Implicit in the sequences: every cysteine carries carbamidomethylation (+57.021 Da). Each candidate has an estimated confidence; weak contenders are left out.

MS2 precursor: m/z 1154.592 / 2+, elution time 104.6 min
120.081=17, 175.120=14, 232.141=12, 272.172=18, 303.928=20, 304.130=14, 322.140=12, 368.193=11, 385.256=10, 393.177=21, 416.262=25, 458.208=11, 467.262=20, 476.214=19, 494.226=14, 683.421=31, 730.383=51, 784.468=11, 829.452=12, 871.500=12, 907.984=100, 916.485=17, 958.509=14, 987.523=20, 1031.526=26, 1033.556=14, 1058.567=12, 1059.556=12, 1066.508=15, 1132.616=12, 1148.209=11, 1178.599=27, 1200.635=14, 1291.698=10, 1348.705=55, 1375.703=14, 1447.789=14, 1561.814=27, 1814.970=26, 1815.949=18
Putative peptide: SSFATPGVNVGLFCSTPAVALGR
Match confidence: confident, 99%
Mods: only the fixed ones | Formula: C102H162N28O31S | Theoretical neutral mass: 2307.1682 Da | Matched intensity: 62% | Backbone bonds with an ion: 13 of 22 | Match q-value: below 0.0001 | Source protein: Enoyl-CoA hydratase domain-containing protein 3, mitochondrial (Echdc3, Q9D7J9) | Taxon: Mus musculus | Measured neutral mass: 2307.169 Da | Order not shown by the fragments: S1-F3, P6-V8, N9-V10, G11-L12, P17-V19, A20-L21
Fragment ions:
120.081=17 [immonium F], 175.120=14 [y1+], 232.141=12 [y2+], 272.172=18 [?], 303.928=20 [?], 304.130=14 [b3-H2O+], 322.140=12 [b3+], 368.193=11 [PGVN internal], 385.256=10 [?], 393.177=21 [b4+], 416.262=25 [y4+], 458.208=11 [?], 467.262=20 [PGVNV internal], 476.214=19 [b5-H2O+], 494.226=14 [b5+], 683.421=31 [y7+], 730.383=51 [?], 784.468=11 [y8+], 829.452=12 [?], 871.500=12 [y9+], 907.984=100 [y18++], 916.485=17 [?], 958.509=14 [y19++], 987.523=20 [?], 1031.526=26 [y10+], 1033.556=14 [?], 1058.567=12 [?], 1059.556=12 [?], 1066.508=15 [?], 1132.616=12 [?], 1148.209=11 [?], 1178.599=27 [y11+], 1200.635=14 [?], 1291.698=10 [?], 1348.705=55 [y13+], 1375.703=14 [?], 1447.789=14 [?], 1561.814=27 [y15+], 1814.970=26 [y18+], 1815.949=18 [?]

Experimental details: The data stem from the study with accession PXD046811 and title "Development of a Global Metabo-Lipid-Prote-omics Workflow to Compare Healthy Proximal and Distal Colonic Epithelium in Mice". The sample under study is from Mus musculus. The sample: genotype: wild type; health: healthy. Protease used: trypsin. Instrument used: Q Exactive HF-X. Fragmentation used: HCD.